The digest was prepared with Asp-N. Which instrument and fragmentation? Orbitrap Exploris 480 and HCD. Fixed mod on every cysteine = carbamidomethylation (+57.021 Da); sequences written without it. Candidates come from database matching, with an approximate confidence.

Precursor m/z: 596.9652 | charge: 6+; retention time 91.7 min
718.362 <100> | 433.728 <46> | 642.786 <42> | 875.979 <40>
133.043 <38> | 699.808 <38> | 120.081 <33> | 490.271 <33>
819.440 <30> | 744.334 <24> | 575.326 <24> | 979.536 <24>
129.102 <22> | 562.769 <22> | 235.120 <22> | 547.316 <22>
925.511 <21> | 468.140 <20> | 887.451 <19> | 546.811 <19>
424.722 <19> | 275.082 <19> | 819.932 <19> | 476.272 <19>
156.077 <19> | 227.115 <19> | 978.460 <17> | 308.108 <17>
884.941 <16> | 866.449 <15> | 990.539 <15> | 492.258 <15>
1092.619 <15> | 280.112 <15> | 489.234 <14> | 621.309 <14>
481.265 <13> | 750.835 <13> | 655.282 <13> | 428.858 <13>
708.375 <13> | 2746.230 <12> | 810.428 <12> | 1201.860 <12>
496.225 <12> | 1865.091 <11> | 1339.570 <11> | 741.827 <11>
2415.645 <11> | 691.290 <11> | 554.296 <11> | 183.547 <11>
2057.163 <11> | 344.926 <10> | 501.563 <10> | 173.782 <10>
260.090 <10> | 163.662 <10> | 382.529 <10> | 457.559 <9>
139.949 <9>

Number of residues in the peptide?
32 residues.

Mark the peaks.
y(2) +HA 227.115, y(5) +HKE 621.309, y(6) +P 718.362, y(8)²⁺ +CV 489.234, y(9)²⁺ +F 562.769, y(10)²⁺ +C 642.786, y(10)³⁺ 428.858, y(11)²⁺ +N 699.808, b(4) 496.225, b(6) +VI 708.375, b(8) +GT 866.449, b(8)²⁺ 433.728, b(9) +L 979.536, b(9)²⁺ 490.271, b(10) +L 1092.619, b(10)²⁺ 546.811, b(11)²⁺ +G 575.326, b(16)²⁺ 819.440, b(17)²⁺ +I 875.979, b(18)²⁺ +V 925.511, y(11)-NH3²⁺ 691.290, y(12)-NH3²⁺ 741.827, b(8)-H2O²⁺ 424.722, b(9)-H2O²⁺ 481.265, b(16)-H2O²⁺ 810.428, PH internal 235.120, NC internal 275.082, CF-CO internal 280.112, CF internal 308.108, CFC internal 468.140, PHKE internal 492.258, Imm-F 120.081, Imm-C(cam) 133.043, b(10)²⁺ iso1 547.316

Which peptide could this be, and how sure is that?
#1 DSHRVIGTLLGTSDKGIVEVTNCFCVPHKEHA: firm, 99%

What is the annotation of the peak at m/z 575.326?
The ion b(11)²⁺ gives the peak at m/z 575.326; it corresponds to the first 11 residues (DSHRVIGTLLG), charge 2+.

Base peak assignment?
The peak at m/z 718.362 is y(6): the last 6 residues (PHKEHA), charge 1+.

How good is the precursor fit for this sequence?
Theoretical m/z 596.9675; mass error -3.8 ppm.

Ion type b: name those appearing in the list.
b4, b6, b8, b9, b10, b11, b16, b17 and b18.